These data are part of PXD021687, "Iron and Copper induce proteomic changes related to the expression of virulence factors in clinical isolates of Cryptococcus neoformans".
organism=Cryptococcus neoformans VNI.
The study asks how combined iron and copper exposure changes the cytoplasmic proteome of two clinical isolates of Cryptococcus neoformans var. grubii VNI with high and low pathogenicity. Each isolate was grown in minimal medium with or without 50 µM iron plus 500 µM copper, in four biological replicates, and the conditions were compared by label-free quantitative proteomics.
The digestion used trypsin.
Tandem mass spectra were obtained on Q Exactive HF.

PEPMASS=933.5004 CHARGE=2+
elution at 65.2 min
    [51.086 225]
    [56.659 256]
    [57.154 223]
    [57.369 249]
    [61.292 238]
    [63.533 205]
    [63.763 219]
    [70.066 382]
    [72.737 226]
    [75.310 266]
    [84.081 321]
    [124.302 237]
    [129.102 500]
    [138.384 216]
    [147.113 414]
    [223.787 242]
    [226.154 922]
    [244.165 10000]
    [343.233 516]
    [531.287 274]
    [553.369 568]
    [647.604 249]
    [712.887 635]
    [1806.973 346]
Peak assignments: y2 (244.165); y2-H2O (226.154); y5 (553.369); y3 (343.233); y1-H2O (129.102); y1 (147.113); P immonium (70.066); K-NH3 immonium (84.081)
Top hit: TSEESVDAAGRPLPLVPK, probability 60%